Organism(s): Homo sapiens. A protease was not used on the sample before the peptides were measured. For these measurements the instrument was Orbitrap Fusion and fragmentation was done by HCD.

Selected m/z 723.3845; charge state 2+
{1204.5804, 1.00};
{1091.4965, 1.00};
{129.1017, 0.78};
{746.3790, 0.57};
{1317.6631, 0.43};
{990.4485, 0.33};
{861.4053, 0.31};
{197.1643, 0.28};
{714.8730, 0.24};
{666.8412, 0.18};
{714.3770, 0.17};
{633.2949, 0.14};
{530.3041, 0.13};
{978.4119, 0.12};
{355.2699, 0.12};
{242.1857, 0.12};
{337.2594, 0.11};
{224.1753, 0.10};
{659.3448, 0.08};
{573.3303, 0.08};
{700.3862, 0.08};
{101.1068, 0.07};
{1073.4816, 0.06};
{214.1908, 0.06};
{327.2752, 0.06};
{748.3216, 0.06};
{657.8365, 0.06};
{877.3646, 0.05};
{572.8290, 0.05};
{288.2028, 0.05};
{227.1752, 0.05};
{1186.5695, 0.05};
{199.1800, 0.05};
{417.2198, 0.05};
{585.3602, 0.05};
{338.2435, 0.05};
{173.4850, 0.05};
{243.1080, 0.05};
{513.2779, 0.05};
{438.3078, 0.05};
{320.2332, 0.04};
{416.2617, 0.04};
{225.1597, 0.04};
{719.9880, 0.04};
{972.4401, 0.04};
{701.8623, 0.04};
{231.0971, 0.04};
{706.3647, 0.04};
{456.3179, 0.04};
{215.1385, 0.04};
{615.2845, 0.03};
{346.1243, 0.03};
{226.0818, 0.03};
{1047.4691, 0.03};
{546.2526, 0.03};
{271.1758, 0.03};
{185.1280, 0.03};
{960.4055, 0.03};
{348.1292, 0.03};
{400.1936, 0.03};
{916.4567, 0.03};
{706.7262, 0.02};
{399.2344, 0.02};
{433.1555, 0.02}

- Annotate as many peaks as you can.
  288.20 -> y2 +RL; 416.26 -> y3 +Q; 530.30 -> y4 +N; 659.34 -> y5 +E; 746.38 -> y6 +S; 861.41 -> y7 +D; 990.45 -> y8 +E; 1091.50 -> y9 +T; 546.25 -> y9^2+; 1204.58 -> y10 +L; 1317.66 -> y11 +L; 242.19 -> b2 +KL; 355.27 -> b3 +L; 456.32 -> b4 +T; 585.36 -> b5 +E; 700.39 -> b6 +D; 916.46 -> b8 +SE; 657.84 -> b11^2+ +NQR; 271.18 -> y2-NH3; 399.23 -> y3-NH3; 513.28 -> y4-NH3; 972.44 -> y8-H2O; 1073.48 -> y9-H2O; 1186.57 -> y10-H2O; 224.18 -> b2-H2O; 225.16 -> b2-NH3; 337.26 -> b3-H2O; 338.24 -> b3-NH3; 438.31 -> b4-H2O; 101.11 -> a1; 214.19 -> a2; 327.28 -> a3; 714.38 -> precursor-H2O^2+; 714.87 -> precursor-NH3^2+; 199.18 -> int. LL-CO; 215.14 -> int. LT; 227.18 -> int. LL; 231.10 -> int. TE; 243.11 -> int. NQ; 346.12 -> int. TED; 433.16 -> int. TEDS

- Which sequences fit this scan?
  KLLTEDSENQRL (confidence 99%)

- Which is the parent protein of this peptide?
  Transcription factor E2F3 (E2F3, O00716), residues 285 to 296.

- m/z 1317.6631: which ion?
  At m/z 1317.6631 the ion is y11, which denotes the last 11 residues (LLTEDSENQRL), charge 1+.

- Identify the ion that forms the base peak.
  You are looking at y10 at m/z 1204.5804, which corresponds to the last 10 residues (LTEDSENQRL), charge 1+.

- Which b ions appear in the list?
  b2, b3, b4, b5, b6, b8 and b11.